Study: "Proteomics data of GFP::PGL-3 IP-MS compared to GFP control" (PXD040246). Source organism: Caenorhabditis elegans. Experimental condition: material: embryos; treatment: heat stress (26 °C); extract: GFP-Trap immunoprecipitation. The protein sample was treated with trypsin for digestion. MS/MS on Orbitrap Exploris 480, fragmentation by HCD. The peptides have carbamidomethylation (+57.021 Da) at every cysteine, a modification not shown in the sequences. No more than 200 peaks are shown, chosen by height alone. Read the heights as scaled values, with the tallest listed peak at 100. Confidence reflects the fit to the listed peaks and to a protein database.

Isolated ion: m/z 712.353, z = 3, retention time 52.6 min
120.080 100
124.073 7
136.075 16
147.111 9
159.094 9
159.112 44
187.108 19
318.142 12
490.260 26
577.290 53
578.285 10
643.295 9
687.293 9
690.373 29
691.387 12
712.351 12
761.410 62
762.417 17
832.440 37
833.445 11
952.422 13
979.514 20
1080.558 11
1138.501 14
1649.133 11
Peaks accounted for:
- 120.080: Imm-F
- 147.111: y1
- 159.112: a2
- 187.108: b2
- 490.260: y5
- 577.290: y6
- 690.373: y7
- 712.351: parent^3
- 761.410: y8
- 762.417: y8+i
- 832.440: y9
- 833.445: y9+i
- 979.514: y10
- 1080.558: y11
- 1138.501: b13-H2O
Assignment: SVFGSGFTSGGATFAALSANSAK
Est. probability: 90%
Elemental formula: C94H143N25O32 | Calculated monoisotopic mass: 2134.0331 Da | Intensity explained: 81% | Cleavages seen: 9 of 22 | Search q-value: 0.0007 | From protein: Nuclear Pore complex Protein (npp-9, Q86G90) | Location: 668-690 | Observed mass: 2134.037 Da | Residues the ladder does not order: S1-V2, F3-A12, A19-A22